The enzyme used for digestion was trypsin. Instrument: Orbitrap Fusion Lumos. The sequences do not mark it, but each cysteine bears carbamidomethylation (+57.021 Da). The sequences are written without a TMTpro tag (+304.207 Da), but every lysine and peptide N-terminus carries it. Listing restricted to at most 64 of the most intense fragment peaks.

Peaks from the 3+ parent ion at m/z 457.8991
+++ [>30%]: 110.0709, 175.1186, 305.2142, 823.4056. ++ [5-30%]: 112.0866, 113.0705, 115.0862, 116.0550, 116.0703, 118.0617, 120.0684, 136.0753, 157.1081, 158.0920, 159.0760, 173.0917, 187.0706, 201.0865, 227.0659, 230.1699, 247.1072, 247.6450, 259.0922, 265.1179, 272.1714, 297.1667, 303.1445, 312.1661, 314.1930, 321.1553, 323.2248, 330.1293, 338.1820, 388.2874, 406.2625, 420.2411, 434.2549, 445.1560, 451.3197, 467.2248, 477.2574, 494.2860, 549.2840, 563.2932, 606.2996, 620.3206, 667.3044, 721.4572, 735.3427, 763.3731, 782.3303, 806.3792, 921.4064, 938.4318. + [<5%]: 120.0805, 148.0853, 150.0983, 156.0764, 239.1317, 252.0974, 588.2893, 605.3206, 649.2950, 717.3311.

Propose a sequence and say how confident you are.
EN(deam)AEEYRR
Probability correct: 99%
Runners-up: none

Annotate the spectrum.
112.0866: Imm-R-NH3; 136.0753: Imm-Y; 157.1081: y1-H2O; 158.0920: y1-NH3; 159.0760: internal N(deam)A-CO; 173.0917: internal AE-CO; 175.1186: y1; 187.0706: internal N(deam)A; 201.0865: internal AE; 239.1317: y3-NH3++; 247.6450: y3++; 259.0922: internal EE; 305.2142: tag ion; 312.1661: y4++; 314.1930: y2-NH3; 330.1293: internal AEE; 406.2625: a1; 434.2549: b1; 445.1560: internal N(deam)AEE; 477.2574: y3-NH3; 494.2860: y3; 549.2840: b2; 605.3206: y4-H2O; 606.2996: y4-NH3; 620.3206: b3; 735.3427: y5-NH3; 806.3792: y6-NH3; 823.4056: y6; 921.4064: y7-NH3; 938.4318: y7

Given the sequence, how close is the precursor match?
m/z (calc) = 457.8990; error = +0.3 ppm.

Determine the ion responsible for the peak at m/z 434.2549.
m/z 434.2549 is b1: the first residue (E), charge 1+.